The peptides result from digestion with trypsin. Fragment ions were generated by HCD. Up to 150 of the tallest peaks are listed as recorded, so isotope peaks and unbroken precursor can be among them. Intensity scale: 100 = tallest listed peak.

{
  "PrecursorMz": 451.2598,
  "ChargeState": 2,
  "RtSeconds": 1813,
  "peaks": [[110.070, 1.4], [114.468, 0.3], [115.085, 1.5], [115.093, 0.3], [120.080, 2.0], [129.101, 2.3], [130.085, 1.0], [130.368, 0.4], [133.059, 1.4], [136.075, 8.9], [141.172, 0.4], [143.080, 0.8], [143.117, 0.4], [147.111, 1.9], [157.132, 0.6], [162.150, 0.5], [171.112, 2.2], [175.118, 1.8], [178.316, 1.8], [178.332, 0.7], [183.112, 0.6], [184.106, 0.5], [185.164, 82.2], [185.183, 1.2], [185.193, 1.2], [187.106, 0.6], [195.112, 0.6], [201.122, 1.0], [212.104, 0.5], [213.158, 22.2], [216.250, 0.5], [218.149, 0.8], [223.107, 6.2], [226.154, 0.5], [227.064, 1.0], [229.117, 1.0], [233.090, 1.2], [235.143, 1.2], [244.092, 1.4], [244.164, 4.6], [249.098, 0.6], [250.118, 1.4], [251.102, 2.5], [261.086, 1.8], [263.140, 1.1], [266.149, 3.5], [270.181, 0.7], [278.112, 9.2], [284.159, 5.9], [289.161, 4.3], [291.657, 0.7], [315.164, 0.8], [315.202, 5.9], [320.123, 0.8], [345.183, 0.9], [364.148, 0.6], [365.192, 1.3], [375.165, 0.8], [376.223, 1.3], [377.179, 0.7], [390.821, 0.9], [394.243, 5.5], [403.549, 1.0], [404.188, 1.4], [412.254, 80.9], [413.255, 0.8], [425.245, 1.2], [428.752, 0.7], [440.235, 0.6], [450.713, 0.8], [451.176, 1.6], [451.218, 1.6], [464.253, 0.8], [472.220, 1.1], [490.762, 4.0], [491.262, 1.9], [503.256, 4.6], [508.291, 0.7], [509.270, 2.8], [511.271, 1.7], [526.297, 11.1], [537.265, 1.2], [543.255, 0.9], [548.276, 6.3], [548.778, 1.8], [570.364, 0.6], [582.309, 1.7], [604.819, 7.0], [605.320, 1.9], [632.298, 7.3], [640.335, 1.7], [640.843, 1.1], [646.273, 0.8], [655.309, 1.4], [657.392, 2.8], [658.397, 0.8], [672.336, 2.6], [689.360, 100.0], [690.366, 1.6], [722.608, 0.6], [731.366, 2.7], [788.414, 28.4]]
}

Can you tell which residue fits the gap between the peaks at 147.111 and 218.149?
Gap: 71.038 | Match: alanine (A) | Residue mass: 71.037

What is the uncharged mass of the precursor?
Applying (m/z − 1.00728) × 2 yields 900.505 Da.

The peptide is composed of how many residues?
Residues: 8.

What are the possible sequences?
LVYNPPAK [0.98]

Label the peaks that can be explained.
129.10 (y1-H2O); 130.09 (y1-NH3); 136.08 (imm Y); 147.11 (y1); 184.11 (int NP-CO); 185.16 (a2); 195.11 (int PP); 201.12 (y2-NH3); 212.10 (int NP); 213.16 (b2); 218.15 (y2); 235.14 (int VY-CO); 250.12 (int YN-CO); 263.14 (int VY); 266.15 (int PPA); 278.11 (int YN); 315.20 (y3); 345.18 (y6++); 375.17 (int YNP); 376.22 (b3); 377.18 (int VYN); 394.24 (y4-H2O); 412.25 (y4); 413.26 (y4 isotope); 472.22 (int YNPP); 509.27 (y5-NH3); 526.30 (y5); 672.34 (y6-NH3); 689.36 (y6); 690.37 (y6 isotope)

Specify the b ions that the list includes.
b2 and b3.

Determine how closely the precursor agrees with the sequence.
The calculated m/z comes out at 451.2607, for an error of -2.1 ppm.